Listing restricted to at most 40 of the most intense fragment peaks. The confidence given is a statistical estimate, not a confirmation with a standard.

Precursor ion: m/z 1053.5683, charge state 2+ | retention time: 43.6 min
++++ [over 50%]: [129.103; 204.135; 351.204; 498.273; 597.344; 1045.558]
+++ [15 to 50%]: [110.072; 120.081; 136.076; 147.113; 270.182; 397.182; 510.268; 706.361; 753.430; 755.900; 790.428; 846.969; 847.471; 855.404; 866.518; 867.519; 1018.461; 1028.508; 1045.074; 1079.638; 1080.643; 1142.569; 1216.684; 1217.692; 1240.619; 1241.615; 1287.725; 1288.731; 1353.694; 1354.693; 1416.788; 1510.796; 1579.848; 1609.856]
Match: GGGGSVLYQAHNVLGVVFFGK, probability 0.99
Precursor error: +7.7 ppm | Matched intensity: 60% | Bonds covered: 10 of 20 | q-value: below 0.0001 | Protein match: Glyceraldehyde-3-phosphate ferredoxin oxidoreductase (MMP0945, Q6LYP3) | Residues: 182-202 | Organism: Methanococcus maripaludis | Measured neutral mass: 2105.122 Da | Order taken from the database: G1-Q9, N12-V13, G15-V16
Peak annotations:
110.072,Imm-H
120.081,Imm-F
129.103,y1-H2O
136.076,Imm-Y
147.113,y1
204.135,y2
270.182,int VLG
351.204,y3
397.182,b6-H2O
498.273,y4
510.268,b7-H2O
597.344,y5
753.430,y7
866.518,y8
867.519,y8 iso1
1079.638,y10
1080.643,y10 iso1
1216.684,y11
1240.619,b13
1241.615,b13 iso1
1287.725,y12
1353.694,b14

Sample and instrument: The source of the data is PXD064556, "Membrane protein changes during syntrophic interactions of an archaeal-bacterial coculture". The study's record names Nitratidesulfovibrio vulgaris str. Hildenborough and Methanococcus maripaludis S2. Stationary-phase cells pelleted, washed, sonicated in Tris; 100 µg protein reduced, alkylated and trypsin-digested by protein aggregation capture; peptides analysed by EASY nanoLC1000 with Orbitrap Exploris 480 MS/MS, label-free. Sample details: treatment: monoculture; material: whole cells; medium: CCMA medium, anaerobic, 37 °C; time: stationary phase. Cleaved with trypsin. The fragmentation method was HCD, and the measurements were made on Orbitrap Exploris 480.